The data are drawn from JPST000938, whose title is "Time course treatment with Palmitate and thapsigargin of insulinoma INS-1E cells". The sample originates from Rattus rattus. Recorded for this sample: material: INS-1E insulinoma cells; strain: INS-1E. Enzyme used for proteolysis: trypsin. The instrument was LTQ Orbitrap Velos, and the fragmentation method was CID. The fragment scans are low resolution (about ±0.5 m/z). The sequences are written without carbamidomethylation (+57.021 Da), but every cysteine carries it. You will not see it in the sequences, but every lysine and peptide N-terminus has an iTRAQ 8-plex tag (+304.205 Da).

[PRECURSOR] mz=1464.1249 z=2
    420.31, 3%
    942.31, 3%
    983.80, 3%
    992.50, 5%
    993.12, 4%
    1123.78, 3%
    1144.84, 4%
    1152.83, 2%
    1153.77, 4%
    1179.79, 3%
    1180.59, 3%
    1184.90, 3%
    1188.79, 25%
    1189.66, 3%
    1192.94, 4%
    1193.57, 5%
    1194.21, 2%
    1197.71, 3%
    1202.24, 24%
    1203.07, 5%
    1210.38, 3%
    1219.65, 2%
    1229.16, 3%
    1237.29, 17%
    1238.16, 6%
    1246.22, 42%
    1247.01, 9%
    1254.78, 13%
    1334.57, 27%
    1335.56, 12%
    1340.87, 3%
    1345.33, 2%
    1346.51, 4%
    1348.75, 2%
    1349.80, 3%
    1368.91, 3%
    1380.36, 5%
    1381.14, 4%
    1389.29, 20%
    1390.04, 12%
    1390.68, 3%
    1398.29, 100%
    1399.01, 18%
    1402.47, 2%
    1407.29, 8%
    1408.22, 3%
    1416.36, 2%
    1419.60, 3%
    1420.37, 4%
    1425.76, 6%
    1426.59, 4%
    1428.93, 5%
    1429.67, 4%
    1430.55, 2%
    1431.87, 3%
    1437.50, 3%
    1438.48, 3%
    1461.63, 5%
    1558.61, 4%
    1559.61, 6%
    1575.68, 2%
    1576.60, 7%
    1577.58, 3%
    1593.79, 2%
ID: DYSGSQGGYDRYSGGNYRDNYDN
Match confidence: fairly confident
Next best: none close
Modified residues: only the fixed ones | Chemical formula: C116[13C]7H171N36[15N]O47 | Monoisotopic mass: 2926.2333 Da | Error: +0.7 ppm | Intensity explained: 44% | Backbone bonds with an ion: 6 of 22 | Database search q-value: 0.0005 | Observed mass: 2926.235 Da | Stretches of unproven order: Y2-Y9, Y12-D19, N20-D22
Peak assignments:
1437.50,y12
1593.79,y13
1254.78,y22++
420.31,b1
1219.65,b9
1334.57,b10
1202.24,b19++
1398.29,b22++
1419.60,y12-H2O
1575.68,y13-H2O
1576.60,y13-NH3
1389.29,b22-H2O++
1335.56,b10 M+1
1577.58,y13-NH3 M+1